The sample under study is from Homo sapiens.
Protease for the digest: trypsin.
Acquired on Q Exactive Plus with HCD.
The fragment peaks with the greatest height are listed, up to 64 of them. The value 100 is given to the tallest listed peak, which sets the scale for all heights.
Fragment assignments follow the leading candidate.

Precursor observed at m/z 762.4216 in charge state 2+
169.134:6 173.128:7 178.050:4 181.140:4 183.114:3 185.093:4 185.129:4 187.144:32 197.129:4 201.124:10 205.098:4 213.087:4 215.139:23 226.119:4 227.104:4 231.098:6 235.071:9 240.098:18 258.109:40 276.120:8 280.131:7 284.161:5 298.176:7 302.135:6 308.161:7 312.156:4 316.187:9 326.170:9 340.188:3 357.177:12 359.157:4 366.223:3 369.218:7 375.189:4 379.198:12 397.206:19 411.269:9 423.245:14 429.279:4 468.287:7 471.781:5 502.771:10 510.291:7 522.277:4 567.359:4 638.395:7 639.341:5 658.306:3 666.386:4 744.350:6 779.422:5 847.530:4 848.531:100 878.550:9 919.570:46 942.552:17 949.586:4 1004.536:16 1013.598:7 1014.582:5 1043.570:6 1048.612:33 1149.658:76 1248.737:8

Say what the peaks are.
181.140 y1 | 369.218 y3 | 468.287 y4 | 567.359 y5 | 638.395 y6 | 848.531 y8 | 919.570 y9 | 1048.612 y10 | 1149.658 y11 | 1248.737 y12 | 276.120 b3 | 375.189 b4 | 666.386 y13-H2O 2+ | 258.109 b3-H2O | 357.177 b4-H2O | 658.306 b7-H2O | 173.128 int. TV-CO | 183.114 int. TV-H2O | 185.129 int. IA | 201.124 int. TV | 213.087 int. TE-H2O | 231.098 int. TE | 302.135 int. TEA

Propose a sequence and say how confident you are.
SSTVTEAPIAVVTSR[Label:13C(6)], confident

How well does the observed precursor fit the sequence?
Calc. m/z 762.4222, error -0.8 ppm.

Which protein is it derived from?
Serine/threonine-protein kinase Nek9 (NEK9, Q8TD19), residues 331 to 345.

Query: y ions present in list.
y1, y3, y4, y5, y6, y8, y9, y10, y11 and y12.

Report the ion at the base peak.
m/z 848.531 corresponds to y8, i.e. the last 8 residues (PIAVVTSR), charge 1+.